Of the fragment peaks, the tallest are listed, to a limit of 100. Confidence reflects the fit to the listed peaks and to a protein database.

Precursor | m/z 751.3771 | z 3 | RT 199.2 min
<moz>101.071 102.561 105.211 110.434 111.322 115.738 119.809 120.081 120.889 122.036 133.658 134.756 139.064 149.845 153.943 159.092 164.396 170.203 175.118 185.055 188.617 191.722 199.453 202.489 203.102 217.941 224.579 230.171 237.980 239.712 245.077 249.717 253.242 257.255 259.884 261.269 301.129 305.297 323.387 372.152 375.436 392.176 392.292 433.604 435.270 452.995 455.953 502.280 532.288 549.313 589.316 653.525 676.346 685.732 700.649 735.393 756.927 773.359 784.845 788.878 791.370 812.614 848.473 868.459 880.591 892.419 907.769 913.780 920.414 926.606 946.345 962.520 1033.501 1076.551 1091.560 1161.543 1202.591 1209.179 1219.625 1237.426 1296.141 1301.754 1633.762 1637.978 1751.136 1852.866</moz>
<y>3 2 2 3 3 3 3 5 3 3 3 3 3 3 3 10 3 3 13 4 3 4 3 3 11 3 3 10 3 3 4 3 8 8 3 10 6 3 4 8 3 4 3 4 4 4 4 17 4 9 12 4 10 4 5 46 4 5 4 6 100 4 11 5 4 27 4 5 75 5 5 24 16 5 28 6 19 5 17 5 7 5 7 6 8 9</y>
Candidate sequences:
1. [TMT6plex]-SANSSDEIQENIWNFLR, probability 99%
PTMs: a TMT 6/10/11-plex tag on the N-terminus
Chemical formula: C95[13C]4H151N26[15N]O33
Calculated monoisotopic mass: 2251.1072 Da
Precursor error: +1.0 ppm
Share of listed intensity explained: 65%
Bonds covered: 13 of 16
Source protein: Protein transport protein Sec31A (MGAL_10B003759, A0A8B6DRZ8)
Measured neutral mass: 2251.109 Da
Annotation: 791.370: b6; 920.414: b7; 735.393: y5; 1091.560: y8; 892.419: a7; 962.520: y7; 1202.591: y9-NH3; 1219.625: y9; 502.280: b3; 1033.501: b8; 175.118: y1; 589.316: b4; 848.473: y6; 230.171: cleaved tag; 676.346: b5; 159.092: immonium W; 549.313: y4; 372.152: int. QEN; 301.129: int. WN; 1161.543: b9; 773.359: b6-H2O; 120.081: immonium F; 532.288: y4-NH3; 435.270: y3; 245.077: int. DE; 101.071: immonium Q

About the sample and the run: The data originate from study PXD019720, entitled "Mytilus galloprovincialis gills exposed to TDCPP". The material is from Mytilus galloprovincialis. The peptides result from digestion with trypsin. The mass spectrometer used for acquisition was LTQ Orbitrap Elite.